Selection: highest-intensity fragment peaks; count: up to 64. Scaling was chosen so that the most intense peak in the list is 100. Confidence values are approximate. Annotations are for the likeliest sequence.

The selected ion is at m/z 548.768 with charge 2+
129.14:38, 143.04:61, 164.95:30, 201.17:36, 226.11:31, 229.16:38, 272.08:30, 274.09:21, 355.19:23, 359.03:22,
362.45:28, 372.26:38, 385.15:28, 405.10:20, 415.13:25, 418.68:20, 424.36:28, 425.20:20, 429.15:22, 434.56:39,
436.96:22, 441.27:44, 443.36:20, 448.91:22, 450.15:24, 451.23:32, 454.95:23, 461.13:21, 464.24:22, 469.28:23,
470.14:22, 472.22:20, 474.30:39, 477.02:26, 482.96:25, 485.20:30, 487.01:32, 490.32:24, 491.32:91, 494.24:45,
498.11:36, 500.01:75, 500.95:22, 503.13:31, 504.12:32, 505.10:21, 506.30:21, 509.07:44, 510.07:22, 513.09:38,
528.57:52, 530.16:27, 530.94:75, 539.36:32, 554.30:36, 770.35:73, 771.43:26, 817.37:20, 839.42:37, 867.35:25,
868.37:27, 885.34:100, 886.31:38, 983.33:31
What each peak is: 372.26 [y3 +PKK]; 539.36 [y4 +S(ph)]; 868.37 [y7 +SEI]; 983.33 [y8 +D]; 229.16 [b2 +ID]; 129.14 [y1-H2O]; 355.19 [y3-NH3]; 441.27 [y4-H3PO4]; 554.30 [y5-H3PO4]; 770.35 [y7-H3PO4]; 443.36 [y8-H3PO4++]; 201.17 [a2]; 500.01 [precursor-H3PO4++]; 771.43 [y7-H3PO4 iso1]
Call: IDSEIS(ph)PKK
Match confidence: 99%
Modifications: phosphorylation on S6 | Explained intensity: 25% | Cleavages seen: 4 of 8 | Taxon: Mus musculus | Residues the ladder does not order: S3-I5, P7-K9

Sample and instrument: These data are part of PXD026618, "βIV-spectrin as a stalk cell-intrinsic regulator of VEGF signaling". The sample was prepared from Mus musculus. Sample details: material: endothelial cells; extract: phosphopeptide enrichment, Fe-NTA. Measured on Orbitrap Fusion Lumos. Fragment m/z values are accurate only to about 0.5.